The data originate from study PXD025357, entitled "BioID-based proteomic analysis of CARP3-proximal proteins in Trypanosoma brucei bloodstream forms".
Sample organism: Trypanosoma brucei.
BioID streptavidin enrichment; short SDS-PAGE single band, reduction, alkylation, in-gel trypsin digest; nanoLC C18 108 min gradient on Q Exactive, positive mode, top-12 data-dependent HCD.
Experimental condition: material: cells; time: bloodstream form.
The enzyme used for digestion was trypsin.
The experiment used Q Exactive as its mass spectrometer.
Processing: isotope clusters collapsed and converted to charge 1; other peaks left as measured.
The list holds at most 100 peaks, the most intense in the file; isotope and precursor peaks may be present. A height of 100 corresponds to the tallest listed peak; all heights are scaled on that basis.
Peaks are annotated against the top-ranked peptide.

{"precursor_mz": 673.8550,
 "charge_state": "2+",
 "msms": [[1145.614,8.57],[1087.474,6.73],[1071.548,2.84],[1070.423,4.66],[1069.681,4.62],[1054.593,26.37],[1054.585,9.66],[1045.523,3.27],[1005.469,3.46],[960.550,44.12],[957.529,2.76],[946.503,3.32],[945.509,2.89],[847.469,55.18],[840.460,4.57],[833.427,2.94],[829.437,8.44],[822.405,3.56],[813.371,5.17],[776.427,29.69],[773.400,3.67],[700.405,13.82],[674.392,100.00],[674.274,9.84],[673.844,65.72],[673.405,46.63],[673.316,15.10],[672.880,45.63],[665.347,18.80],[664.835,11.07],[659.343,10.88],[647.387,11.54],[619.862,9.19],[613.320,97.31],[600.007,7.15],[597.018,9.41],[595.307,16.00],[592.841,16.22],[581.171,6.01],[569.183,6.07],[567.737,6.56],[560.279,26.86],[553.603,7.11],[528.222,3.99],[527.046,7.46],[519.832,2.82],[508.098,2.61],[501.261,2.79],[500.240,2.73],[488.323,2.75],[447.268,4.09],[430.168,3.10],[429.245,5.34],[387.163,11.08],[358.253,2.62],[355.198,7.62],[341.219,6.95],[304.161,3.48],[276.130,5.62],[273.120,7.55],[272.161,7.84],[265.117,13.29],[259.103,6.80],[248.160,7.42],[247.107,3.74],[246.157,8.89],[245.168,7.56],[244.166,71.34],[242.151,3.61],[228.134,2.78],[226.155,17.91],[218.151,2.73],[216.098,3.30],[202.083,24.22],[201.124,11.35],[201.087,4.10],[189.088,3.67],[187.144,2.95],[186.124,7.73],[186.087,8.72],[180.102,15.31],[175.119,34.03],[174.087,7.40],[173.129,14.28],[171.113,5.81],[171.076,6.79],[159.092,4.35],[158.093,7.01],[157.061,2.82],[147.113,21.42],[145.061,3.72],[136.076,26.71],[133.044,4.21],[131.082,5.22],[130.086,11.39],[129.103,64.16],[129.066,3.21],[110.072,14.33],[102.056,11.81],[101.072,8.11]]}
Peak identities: 101.072 is imm(Q), 102.056 is imm(E), 158.093 is y1-NH3, 174.087 is a2, 175.119 is y1, 202.083 is b2, 259.103 is b3, 273.120 is internal SGQ, 387.163 is b4, 447.268 is y4, 647.387 is y6, 665.347 is p-NH3 2+, 776.427 is y7, 847.469 is y8, 960.550 is y9
Top candidate: NSGQLAESLSGKR
Reliability: 99%
Close rivals: none
Modifications: none
Monoisotopic mass: 1345.6950 Da
Share of listed intensity explained: 21%
Backbone bonds with an ion: 8 of 12
Source protein: Uncharacterized protein (Tb03.48K5.60, Q582S6)
Residues: 116-128
Protein's organism: Trypanosoma brucei
Precursor neutral mass: 1345.695 Da